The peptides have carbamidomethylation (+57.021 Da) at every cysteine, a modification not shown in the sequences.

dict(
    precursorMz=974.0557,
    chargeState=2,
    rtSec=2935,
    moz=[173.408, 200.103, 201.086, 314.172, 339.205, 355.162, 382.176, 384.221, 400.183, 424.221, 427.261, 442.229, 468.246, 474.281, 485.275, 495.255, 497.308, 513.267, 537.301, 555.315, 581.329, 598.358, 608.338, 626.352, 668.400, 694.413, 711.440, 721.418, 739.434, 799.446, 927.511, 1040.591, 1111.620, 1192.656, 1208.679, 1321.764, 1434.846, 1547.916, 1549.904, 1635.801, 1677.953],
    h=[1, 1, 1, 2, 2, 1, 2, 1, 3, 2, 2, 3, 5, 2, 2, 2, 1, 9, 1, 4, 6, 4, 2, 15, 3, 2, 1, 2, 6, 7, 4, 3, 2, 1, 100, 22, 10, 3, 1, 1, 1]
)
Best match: AGAAELLLPALQPVEIWR (0.99)
Formula: C91H147N23O24
Source protein: Proline--tRNA ligase (proS, A0A0D8FWE4)
Protein positions: 64-81
Organism: Ferrimicrobium acidiphilum
Neutral mass: 1946.097 Da
Residues the ladder does not order: A1-A3, A4-E5, P13-E15, I16-R18
Ion assignments: 474.281 y3+, 799.446 y6+, 927.511 y7+, 1040.591 y8+, 1111.620 y9+, 1208.679 y10+, 1321.764 y11+, 1434.846 y12+, 200.103 b3+, 400.183 b5+, 513.267 b6+, 626.352 b7+, 739.434 b8+, 382.176 b5-H2O+, 495.255 b6-H2O+, 608.338 b7-H2O+, 721.418 b8-H2O+, 485.275 a6+, 598.358 a7+, 711.440 a8+, 201.086 internal AE, 314.172 internal AEL, 339.205 internal LQP

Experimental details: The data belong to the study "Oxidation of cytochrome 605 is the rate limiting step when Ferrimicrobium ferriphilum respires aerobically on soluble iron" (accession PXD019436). Species of origin: Ferrimicrobium acidiphilum DSM 19497. Recorded for this sample: strain: DSM 19497; material: cells. Proteolytic enzyme: trypsin. The peptide ions were fragmented by HCD; the mass spectrometer was Orbitrap Fusion.